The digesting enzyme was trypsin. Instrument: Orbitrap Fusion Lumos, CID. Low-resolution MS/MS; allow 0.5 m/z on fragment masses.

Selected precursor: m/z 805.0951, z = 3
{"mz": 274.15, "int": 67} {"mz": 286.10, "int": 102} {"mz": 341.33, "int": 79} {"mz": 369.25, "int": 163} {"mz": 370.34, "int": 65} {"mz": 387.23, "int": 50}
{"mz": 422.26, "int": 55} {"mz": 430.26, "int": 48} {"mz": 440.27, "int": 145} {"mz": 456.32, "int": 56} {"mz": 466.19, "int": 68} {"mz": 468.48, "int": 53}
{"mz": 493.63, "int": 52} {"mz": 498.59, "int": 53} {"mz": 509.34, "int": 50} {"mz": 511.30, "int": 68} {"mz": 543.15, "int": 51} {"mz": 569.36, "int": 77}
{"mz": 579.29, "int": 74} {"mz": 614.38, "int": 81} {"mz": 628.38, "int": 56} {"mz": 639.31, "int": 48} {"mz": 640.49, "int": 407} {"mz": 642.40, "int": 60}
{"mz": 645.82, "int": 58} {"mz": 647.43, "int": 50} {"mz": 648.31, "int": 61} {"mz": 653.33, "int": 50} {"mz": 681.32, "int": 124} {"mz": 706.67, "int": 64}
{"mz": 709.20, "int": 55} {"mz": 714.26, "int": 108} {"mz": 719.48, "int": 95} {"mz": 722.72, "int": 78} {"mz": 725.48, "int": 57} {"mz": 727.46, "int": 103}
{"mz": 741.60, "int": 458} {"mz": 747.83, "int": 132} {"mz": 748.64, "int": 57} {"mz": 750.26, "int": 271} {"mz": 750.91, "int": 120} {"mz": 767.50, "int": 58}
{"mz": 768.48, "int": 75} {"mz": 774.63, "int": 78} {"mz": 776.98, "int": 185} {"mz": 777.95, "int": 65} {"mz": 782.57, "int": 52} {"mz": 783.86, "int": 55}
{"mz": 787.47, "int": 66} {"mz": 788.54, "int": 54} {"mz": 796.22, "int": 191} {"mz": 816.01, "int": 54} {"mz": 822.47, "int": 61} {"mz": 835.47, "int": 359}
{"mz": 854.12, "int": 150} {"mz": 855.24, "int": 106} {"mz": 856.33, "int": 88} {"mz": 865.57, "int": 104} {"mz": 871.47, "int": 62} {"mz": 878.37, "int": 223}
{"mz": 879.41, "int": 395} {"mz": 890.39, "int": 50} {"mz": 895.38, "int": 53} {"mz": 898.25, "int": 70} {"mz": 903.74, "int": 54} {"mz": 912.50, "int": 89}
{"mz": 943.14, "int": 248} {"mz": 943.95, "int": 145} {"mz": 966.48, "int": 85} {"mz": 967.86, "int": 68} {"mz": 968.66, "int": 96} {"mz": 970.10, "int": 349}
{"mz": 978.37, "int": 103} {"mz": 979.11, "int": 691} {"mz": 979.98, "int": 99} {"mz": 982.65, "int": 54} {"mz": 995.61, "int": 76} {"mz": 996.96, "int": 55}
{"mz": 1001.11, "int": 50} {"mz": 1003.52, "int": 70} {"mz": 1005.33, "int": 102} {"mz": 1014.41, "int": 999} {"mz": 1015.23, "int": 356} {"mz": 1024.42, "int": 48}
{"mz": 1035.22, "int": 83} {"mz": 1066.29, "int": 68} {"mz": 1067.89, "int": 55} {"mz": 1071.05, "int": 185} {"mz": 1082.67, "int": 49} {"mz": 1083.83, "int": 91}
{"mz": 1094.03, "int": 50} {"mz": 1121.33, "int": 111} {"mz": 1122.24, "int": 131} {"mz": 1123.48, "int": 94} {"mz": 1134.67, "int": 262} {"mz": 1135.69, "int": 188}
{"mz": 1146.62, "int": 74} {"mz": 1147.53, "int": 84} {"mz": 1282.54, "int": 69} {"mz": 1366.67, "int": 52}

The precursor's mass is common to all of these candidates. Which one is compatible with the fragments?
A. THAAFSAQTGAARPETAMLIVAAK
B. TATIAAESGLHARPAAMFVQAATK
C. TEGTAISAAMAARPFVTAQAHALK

(B)
b and y ions matched: 5 for A, 17 for B and 4 for C.

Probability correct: 99%
Fragment ions:
b3 274.15
b4-H2O 369.25
b4 387.23
b5-H2O 440.27
b6-H2O 511.30
b13^2 640.49
y12^2 645.82
y13^2 681.32
y21^3 714.26
b8-H2O 727.46
y22^3 747.83
y14^2 750.26
y17^2 or y8-NH3 878.37
y8 895.38
y18^2 943.14
y9 966.48
y19^2 978.37
y20^2 1014.41
y21^2 1071.05
b22^2 1083.83
y22^2 1121.33
y11 1134.67
y11 M+1 1135.69